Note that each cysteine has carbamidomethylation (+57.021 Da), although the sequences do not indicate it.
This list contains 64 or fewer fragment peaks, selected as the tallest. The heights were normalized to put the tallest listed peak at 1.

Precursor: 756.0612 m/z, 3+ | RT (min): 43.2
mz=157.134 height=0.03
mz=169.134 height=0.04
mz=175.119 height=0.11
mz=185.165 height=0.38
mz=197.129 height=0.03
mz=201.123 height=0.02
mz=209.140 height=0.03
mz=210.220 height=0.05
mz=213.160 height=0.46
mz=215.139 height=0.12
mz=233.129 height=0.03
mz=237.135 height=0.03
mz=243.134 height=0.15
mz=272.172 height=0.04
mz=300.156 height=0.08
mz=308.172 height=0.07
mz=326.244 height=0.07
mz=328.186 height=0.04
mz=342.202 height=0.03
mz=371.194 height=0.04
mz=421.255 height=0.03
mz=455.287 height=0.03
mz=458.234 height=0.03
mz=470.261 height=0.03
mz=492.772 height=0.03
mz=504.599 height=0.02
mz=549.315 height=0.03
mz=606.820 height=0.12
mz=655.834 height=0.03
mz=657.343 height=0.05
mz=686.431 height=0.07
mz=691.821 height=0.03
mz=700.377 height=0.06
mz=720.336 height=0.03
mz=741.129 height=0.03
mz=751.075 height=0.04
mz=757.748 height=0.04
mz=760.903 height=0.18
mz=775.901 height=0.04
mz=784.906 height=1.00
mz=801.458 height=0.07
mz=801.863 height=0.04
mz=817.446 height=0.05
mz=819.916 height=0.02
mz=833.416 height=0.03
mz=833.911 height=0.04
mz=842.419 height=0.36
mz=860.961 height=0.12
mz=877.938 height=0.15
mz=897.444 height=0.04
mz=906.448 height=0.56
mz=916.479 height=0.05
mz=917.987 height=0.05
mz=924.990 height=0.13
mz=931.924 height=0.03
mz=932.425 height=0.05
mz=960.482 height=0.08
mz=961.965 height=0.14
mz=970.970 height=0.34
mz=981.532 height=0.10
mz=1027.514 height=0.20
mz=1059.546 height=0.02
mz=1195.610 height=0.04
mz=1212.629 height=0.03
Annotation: 175.119 [y1] | 686.431 [y5] | 801.458 [y6] | 916.479 [y7] | 842.419 [y15²⁺] | 877.938 [y16²⁺] | 906.448 [y17²⁺] | 970.970 [y18²⁺] | 1027.514 [y19²⁺] | 213.160 [b2] | 326.244 [b3] | 455.287 [b4] | 1195.610 [y10-H2O] | 833.416 [y15-H2O²⁺] | 833.911 [y15-NH3²⁺] | 897.444 [y17-H2O²⁺] | 961.965 [y18-H2O²⁺] | 185.165 [a2] | 215.139 [internal IE-CO] | 243.134 [internal IE] | 300.156 [internal IEG] | 342.202 [internal VIE] | 371.194 [internal IEGA]
Interpretation: LVIEGANGPTTPEADDILRER
Reliability: 90%
Modified residues: none
Chemical formula: C96H160N28O35
Calculated monoisotopic mass: 2265.1601 Da
Precursor mass error: +0.7 ppm
Backbone bonds with an ion: 9 of 20

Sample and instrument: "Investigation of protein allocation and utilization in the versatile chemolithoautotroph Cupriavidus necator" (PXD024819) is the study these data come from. Sample: Cupriavidus necator H16. Proteins were cut into peptides with trypsin. Fragment spectra were generated by HCD and measured on Q Exactive HF.